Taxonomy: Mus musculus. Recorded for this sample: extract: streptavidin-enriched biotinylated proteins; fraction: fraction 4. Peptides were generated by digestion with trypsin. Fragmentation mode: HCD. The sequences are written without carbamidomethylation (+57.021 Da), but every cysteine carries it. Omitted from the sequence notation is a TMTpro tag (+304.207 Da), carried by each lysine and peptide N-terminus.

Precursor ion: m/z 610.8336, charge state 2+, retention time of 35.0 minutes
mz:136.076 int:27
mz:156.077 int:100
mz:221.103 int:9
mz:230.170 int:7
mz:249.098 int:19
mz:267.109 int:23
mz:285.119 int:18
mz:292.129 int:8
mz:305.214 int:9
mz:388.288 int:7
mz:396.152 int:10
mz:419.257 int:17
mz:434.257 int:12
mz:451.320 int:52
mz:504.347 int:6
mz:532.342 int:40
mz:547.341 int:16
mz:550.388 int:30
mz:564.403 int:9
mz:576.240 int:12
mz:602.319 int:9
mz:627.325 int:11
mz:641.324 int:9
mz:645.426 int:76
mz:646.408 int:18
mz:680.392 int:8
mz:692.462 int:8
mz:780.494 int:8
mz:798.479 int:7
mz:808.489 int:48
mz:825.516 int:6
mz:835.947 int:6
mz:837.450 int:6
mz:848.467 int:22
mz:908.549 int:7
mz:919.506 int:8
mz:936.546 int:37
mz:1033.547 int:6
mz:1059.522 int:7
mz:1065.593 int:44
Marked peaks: 136.076 Imm-Y; 156.077 y1; 267.109 y2-H2O; 285.119 y2; 292.129 internal YQ; 305.214 tag ion; 396.152 y3-NH3; 419.257 b1; 504.347 a2; 532.342 b2; 576.240 y4; 602.319 prec-NH3 2+; 645.426 b3; 780.494 a4; 808.489 b4; 908.549 a5; 936.546 b5; 1065.593 b6
Candidates:
1. NLLYQEH (near certain, 99%)
Mods: only the fixed ones; Formula: C49[13C]7H86N12[15N]2O16; Cleavages seen: 6 of 6; Protein's organism: Mus musculus; Precursor neutral mass: 1219.653 Da